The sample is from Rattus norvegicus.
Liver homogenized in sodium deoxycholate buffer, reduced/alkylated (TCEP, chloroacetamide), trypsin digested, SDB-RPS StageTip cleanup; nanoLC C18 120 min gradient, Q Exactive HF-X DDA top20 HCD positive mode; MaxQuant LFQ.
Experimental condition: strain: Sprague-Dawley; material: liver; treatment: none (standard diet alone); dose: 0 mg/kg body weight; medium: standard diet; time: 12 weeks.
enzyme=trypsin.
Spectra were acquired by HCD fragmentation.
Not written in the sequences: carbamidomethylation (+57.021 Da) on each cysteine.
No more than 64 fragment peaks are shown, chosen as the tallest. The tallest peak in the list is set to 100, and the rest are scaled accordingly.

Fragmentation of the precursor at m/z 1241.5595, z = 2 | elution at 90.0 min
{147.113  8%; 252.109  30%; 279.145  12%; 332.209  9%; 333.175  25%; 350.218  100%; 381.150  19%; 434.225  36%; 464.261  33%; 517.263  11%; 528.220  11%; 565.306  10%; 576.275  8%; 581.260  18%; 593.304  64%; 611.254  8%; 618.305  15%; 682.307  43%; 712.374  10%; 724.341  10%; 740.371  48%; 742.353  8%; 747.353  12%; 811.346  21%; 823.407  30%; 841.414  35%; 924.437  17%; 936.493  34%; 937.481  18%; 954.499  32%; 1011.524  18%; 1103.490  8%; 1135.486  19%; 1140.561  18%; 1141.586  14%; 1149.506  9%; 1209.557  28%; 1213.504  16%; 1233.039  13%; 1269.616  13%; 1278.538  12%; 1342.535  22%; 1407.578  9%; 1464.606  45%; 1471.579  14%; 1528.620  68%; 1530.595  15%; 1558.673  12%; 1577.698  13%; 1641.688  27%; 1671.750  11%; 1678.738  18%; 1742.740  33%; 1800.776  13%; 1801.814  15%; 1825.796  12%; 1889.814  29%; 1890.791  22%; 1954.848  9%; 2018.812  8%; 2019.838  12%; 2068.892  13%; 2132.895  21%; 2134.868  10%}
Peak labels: 147.113 (y1), 252.109 (internal-HN), 332.209 (b3-H2O), 333.175 (y3), 350.218 (b3), 381.150 (internal-HNE), 434.225 (y4), 464.261 (b4), 517.263 (y5-CH4SO), 528.220 (internal-HNEF), 565.306 (a5), 576.275 (b5-NH3), 581.260 (y5), 593.304 (b5), 618.305 (y6-CH4SO), 682.307 (y6), 712.374 (a6), 740.371 (b6), 747.353 (y7-CH4SO), 811.346 (y7), 823.407 (b7-H2O), 841.414 (b7), 924.437 (y8), 936.493 (b8-H2O), 937.481 (b8-NH3), 954.499 (b8), 1011.524 (b9), 1135.486 (y19^2), 1140.561 (b10), 1149.506 (y10-CH4SO), 1209.557 (prec-CH4SO^2), 1213.504 (y10), 1233.039 (prec-NH3^2), 1269.616 (b11), 1342.535 (y11), 1464.606 (y13-CH4SO), 1471.579 (y12), 1528.620 (y13), 1558.673 (b13), 1577.698 (y14-CH4SO), 1641.688 (y14), 1671.750 (b14), 1678.738 (y15-CH4SO), 1742.740 (y15), 1800.776 (b15), 1889.814 (y16), 1954.848 (y17-CH4SO), 2068.892 (y18-CH4SO), 2132.895 (y18)
Likeliest peptide: VIHNEFTLGEECELETM(+15.99)TGEK
Estimated confidence: 99%
Formula: C104H164N26O40S2
Calculated monoisotopic mass: 2481.1040 Da
Error: +0.2 ppm
Matched intensity: 87%
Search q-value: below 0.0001
Protein match: Fatty acid-binding protein, liver (Fabp1, P02692)
Residues: 58-78
Species: Rattus norvegicus